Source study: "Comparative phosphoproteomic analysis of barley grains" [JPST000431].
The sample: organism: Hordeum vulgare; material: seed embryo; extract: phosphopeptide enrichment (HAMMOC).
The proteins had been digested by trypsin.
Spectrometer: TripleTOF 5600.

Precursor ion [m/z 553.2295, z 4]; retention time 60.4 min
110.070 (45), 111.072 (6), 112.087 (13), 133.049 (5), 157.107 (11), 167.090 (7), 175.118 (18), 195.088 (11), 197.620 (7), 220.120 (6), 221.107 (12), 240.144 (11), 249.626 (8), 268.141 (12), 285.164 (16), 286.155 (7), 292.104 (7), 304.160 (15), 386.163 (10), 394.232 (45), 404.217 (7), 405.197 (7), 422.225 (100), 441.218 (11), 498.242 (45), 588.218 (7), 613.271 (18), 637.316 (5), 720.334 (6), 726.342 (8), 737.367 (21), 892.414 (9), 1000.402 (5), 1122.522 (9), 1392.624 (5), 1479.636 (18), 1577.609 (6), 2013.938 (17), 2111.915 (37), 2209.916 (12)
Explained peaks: 175.12 = y1 +R | 304.16 = y2 +E | 441.22 = y3 +H | 498.24 = y4 +G | 249.63 = y4^2 | 613.27 = y5 +D | 726.34 = y6 +L | 285.16 = b2 +RQ | 422.23 = b3 +H | 737.37 = b6 +ISD | 157.11 = y1-H2O | 286.16 = y2-H2O | 892.41 = y8-H3PO4 | 1577.61 = y13-H3PO4 | 268.14 = b2-NH3 | 404.22 = b3-H2O | 405.20 = b3-NH3 | 720.33 = b6-NH3 | 1122.52 = b9-H3PO4 | 394.23 = a3 | 195.09 = internal GH | 110.07 = Imm-H | 112.09 = Imm-R-NH3
Candidates:
* RQHISDC(cam)RS(ph)PS(ph)LDGHER	0.98
Theoretical neutral mass: 2208.8885 Da; Precursor mass error: +0.2 ppm; Matched intensity: 72%; Order taken from the database: R1-Q2, I4-D6, C7-S11